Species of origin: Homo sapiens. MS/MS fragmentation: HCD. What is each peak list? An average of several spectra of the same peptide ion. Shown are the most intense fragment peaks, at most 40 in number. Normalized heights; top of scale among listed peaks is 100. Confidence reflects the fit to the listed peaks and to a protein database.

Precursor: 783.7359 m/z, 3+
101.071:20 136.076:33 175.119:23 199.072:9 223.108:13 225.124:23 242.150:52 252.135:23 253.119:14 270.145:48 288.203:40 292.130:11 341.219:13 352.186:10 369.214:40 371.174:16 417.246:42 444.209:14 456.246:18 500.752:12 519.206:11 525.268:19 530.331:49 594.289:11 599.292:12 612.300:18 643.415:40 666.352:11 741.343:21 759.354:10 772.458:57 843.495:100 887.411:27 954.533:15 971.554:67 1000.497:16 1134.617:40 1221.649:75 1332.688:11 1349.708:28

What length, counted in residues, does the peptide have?
20 residues.

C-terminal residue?
Arginine, symbol R.

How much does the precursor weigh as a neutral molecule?
2348.186 Da, found by subtracting 1.00728 from the m/z and multiplying the difference by 3.

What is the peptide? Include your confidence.
[Acetyl]-QVVSSSEQLQSYQAEIIELR
Conf.: almost certain

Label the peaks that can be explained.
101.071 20 imm Q
136.076 33 imm Y
175.119 23 y1
199.072 9 unknown
223.108 13 unknown
225.124 23 unknown
242.150 52 a2
252.135 23 b2-18
253.119 14 b2-17
270.145 48 b2
288.203 40 y2
292.130 11 YQ internal
341.219 13 a3
352.186 10 b3-17
369.214 40 b3
371.174 16 unknown
417.246 42 y3
444.209 14 unknown
456.246 18 b4
500.752 12 unknown
519.206 11 unknown
525.268 19 b5-18
530.331 49 y4
594.289 11 unknown
599.292 12 unknown
612.300 18 b6-18
643.415 40 y5
666.352 11 y11-18(2+)
741.343 21 b7-18
759.354 10 b7
772.458 57 y6
843.495 100 y7
887.411 27 b8
954.533 15 y8-17
971.554 67 y8
1000.497 16 b9
1134.617 40 y9
1221.649 75 y10
1332.688 11 y11-17
1349.708 28 y11